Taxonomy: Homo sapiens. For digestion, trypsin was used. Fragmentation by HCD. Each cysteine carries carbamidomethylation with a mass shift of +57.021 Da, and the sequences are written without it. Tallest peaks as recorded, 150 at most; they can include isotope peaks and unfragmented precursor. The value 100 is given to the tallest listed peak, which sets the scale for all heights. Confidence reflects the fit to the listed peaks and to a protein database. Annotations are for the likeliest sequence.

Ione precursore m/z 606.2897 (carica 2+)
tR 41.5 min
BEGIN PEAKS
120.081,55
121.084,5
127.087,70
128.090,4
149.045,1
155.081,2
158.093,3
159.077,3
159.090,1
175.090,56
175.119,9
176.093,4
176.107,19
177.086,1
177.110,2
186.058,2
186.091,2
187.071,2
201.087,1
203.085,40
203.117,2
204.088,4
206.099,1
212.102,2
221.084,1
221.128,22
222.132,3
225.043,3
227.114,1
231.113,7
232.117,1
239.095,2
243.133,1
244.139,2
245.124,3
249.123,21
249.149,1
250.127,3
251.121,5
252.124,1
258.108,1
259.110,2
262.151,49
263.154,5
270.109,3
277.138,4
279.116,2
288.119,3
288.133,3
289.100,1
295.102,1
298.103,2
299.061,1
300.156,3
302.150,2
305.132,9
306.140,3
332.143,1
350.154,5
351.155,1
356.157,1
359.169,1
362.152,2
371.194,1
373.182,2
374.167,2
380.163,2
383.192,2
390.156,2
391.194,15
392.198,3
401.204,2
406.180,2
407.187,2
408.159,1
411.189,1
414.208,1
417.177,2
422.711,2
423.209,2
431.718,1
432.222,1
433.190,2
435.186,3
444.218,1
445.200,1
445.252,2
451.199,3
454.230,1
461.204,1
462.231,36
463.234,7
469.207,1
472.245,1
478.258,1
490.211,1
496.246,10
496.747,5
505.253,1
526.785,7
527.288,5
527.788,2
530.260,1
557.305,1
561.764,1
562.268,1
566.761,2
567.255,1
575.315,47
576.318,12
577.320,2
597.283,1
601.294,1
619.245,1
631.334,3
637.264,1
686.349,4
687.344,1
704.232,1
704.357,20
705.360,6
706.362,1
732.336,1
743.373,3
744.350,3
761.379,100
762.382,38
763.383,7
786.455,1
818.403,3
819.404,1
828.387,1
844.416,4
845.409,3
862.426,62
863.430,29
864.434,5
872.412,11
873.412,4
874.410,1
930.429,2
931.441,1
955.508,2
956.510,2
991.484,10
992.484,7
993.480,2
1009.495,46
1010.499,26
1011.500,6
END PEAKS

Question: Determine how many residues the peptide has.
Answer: The peptide is 11 residues long.

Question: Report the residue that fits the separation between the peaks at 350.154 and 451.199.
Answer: The two peaks differ by 101.045; this matches threonine (T), residue mass 101.048.

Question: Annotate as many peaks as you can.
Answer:
| m/z | ion |
|---|---|
| 175.119 | y_1 |
| 262.151 | y_2 |
| 391.194 | y_3 |
| 462.231 | y_4 |
| 575.315 | y_5 |
| 704.357 | y_6 |
| 761.379 | y_7 |
| 862.426 | y_8 |
| 431.718 | y_8++ |
| 1009.495 | y_9 |
| 505.253 | y_9++ |
| 203.085 | b_2 |
| 350.154 | b_3 |
| 451.199 | b_4 |
| 637.264 | b_6 |
| 158.093 | y_1-NH3 |
| 244.139 | y_2-H2O |
| 245.124 | y_2-NH3 |
| 373.182 | y_3-H2O |
| 374.167 | y_3-NH3 |
| 444.218 | y_4-H2O |
| 445.200 | y_4-NH3 |
| 557.305 | y_5-H2O |
| 686.349 | y_6-H2O |
| 743.373 | y_7-H2O |
| 744.350 | y_7-NH3 |
| 844.416 | y_8-H2O |
| 422.711 | y_8-H2O++ |
| 991.484 | y_9-H2O |
| 496.246 | y_9-H2O++ |
| 561.764 | y_10-H2O++ |
| 332.143 | b_3-H2O |
| 433.190 | b_4-H2O |
| 490.211 | b_5-H2O |
| 732.336 | b_7-H2O |
| 175.090 | a_2 |
| 423.209 | a_4 |
| 597.283 | parent-H2O++ |
| 159.077 | internal TG |
| 187.071 | internal GE |
| 201.087 | internal AE |
| 221.128 | internal FT-CO |
| 231.113 | internal FT-H2O |
| 243.133 | internal EL |
| 249.123 | internal FT |
| 251.121 | internal MF-CO |
| 270.109 | internal TGE-H2O |
| 279.116 | internal MF |
| 288.119 | internal TGE |
| 300.156 | internal GEL |
| 362.152 | internal MFT-H2O |
| 371.194 | internal GELA |
| 380.163 | internal MFT |
| 401.204 | internal TGEL |
| 435.186 | internal FTGE |
| 120.081 | Imm-F |
| 121.084 | Imm-F iso1 |
| 176.093 | a_2 iso1 |
| 204.088 | b_2 iso1 |
| 222.132 | internal FT-CO iso1 |
| 232.117 | internal FT-H2O iso1 |
| 250.127 | internal FT iso1 |
| 252.124 | internal MF-CO iso1 |
| 263.154 | y_2 iso1 |
| 351.155 | b_3 iso1 |
| 392.198 | y_3 iso1 |
| 432.222 | y_8++ iso1 |
| 463.234 | y_4 iso1 |
| 496.747 | y_9-H2O++ iso1 |
| 576.318 | y_5 iso1 |
| 577.320 | y_5 iso2 |
| 705.360 | y_6 iso1 |
| 706.362 | y_6 iso2 |
| 762.382 | y_7 iso1 |
| 763.383 | y_7 iso2 |
| 863.430 | y_8 iso1 |
| 864.434 | y_8 iso2 |
| 992.484 | y_9-H2O iso1 |
| 993.480 | y_9-H2O iso2 |
| 1010.499 | y_9 iso1 |
| 1011.500 | y_9 iso2 |

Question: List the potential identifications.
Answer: AMFTGELAESR
Match confidence: 0.99

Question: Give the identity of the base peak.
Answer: The signal at m/z 761.379 corresponds to y_7, namely the last 7 residues (GELAESR), charge 1+.

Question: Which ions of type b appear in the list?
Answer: b2, b3, b4 and b6.

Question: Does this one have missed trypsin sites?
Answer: No missed cleavages.